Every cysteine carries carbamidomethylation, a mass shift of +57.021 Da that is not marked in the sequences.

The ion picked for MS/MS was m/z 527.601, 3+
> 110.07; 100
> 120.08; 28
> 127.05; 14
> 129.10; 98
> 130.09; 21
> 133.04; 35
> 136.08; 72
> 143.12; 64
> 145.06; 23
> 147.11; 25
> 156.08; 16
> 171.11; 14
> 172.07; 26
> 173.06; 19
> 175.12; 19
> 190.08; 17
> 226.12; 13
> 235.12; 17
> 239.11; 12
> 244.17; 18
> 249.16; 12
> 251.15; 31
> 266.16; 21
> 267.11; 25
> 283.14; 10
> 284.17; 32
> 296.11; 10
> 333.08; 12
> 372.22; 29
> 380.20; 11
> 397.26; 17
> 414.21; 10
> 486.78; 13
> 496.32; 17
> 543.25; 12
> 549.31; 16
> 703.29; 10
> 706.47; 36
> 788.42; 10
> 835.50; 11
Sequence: DGCYLHEPLVLHK
Probability correct: 99%
Modified residues: only the fixed ones | Calculated monoisotopic mass: 1579.7817 Da | Share of listed intensity explained: 65% | Bond coverage: 9 of 12 | Source protein: KY-like immunoglobulin-like domain-containing protein (DPMN_098605, A0A9D4LCH7) | Precursor neutral mass: 1579.781 Da | Residues whose order the peaks leave open: D1-G2, Y4-L5, P8-L9
Identified fragments: imm(H) at 110.07, y1-H2O at 129.10, imm(Y) at 136.08, y6 at 706.47, imm(C(cam)) at 133.04, y2 at 284.17, int(LH) at 251.15, int(HE) at 267.11, y1 at 147.11, a2 at 145.06, y1-NH3 at 130.09, y2-H2O at 266.16, b2 at 173.06, y3 at 397.26, y4 at 496.32, y8(2+) at 486.78, b3 at 333.08, int(YLHE) at 543.25, int(HE-CO) at 239.11, y7 at 835.50, int(YLH) at 414.21

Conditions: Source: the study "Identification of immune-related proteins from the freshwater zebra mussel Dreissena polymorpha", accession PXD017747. Origin (species): Dreissena polymorpha. The digestion used trypsin. The mass spectrometer used for acquisition was Q Exactive HF.